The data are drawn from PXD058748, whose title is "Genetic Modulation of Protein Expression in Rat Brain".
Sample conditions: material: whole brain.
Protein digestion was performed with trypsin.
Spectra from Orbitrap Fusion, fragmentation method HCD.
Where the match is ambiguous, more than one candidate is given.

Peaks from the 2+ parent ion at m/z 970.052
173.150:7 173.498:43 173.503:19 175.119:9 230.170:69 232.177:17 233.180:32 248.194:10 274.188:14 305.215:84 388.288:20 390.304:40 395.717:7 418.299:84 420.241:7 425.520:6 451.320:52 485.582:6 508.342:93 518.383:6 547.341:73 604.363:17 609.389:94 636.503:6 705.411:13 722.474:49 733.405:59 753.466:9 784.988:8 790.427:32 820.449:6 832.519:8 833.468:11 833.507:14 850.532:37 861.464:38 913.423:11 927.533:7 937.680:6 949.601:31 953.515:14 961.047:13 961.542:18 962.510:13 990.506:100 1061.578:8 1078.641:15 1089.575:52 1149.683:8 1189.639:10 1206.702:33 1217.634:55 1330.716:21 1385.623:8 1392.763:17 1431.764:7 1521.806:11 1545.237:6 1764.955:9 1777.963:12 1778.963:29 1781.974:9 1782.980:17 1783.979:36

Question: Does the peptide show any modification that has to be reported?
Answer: Yes, this peptide has a TMTpro tag on the N-terminus and a TMTpro tag on K13.

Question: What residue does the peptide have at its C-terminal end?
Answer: Lysine, K.

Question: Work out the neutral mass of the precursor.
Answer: 1938.089 Da, the result of (m/z minus 1.00728) times 2.

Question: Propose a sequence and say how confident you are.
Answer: (+304.21)-LEGEGAEVQLTGK(+304.21)
Match confidence: 0.99

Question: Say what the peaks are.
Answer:
whole tag	305.215
a1	390.304
b1	418.299
y1	451.320
y2	508.342
b2	547.341
b3	604.363
y3	609.389
a4	705.411
y4	722.474
b4	733.405
b5	790.427
y5-H2O	832.519
a6	833.468
y5-NH3	833.507
y5	850.532
b6	861.464
y6	949.601
precursor-H2O^2	961.047
precursor-NH3^2	961.542
a7	962.510
b7	990.506
a8	1061.578
y7	1078.641
b8	1089.575
y8	1149.683
a9	1189.639
y9	1206.702
b9	1217.634
b10	1330.716
y11	1392.763
b11	1431.764
y12	1521.806